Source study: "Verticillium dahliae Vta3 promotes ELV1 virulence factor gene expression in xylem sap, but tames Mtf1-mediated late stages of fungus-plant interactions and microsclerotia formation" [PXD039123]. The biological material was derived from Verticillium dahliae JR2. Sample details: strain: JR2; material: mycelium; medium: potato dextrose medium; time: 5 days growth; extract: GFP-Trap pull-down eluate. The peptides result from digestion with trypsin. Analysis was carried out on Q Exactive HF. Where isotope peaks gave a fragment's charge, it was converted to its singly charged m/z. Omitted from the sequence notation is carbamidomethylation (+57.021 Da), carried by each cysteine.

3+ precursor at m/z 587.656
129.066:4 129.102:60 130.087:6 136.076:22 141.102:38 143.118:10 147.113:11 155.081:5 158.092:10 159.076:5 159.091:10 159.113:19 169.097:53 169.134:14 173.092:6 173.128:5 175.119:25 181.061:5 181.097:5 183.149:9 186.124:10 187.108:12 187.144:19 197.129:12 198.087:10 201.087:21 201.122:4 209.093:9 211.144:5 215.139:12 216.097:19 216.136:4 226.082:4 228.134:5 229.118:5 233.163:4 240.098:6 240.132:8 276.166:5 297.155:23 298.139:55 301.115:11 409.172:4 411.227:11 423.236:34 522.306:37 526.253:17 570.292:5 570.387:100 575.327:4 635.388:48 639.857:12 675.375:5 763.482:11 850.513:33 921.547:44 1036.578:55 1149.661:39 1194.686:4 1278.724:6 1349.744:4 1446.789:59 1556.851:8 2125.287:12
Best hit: VSQPAELDASKLVFTR
Match confidence: very high, 99%
Close rivals: -
Modified residues: none; Order not shown by the fragments: V1-S2
Peak labels: 175.119: y1; 276.166: y2; 423.236: y3; 522.306: y4; 635.388: y5; 763.482: y6; 850.513: y7; 921.547: y8; 1036.578: y9; 1149.661: y10; 639.857: y11^2+; 1349.744: y12; 675.375: y12^2+; 1446.789: y13; 187.108: b2; 158.092: y1-NH3; 1556.851: y14-H2O; 169.097: b2-H2O; 297.155: b3-H2O; 298.139: b3-NH3; 159.113: a2; 159.076: AS internal; 173.092: AE-CO internal; 198.087: SQ-H2O internal; 201.087: AE internal; 201.122: LD-CO internal; 216.097: SQ internal; 216.136: SK internal; 229.118: LD internal; 411.227: PAEL internal; 526.253: PAELD internal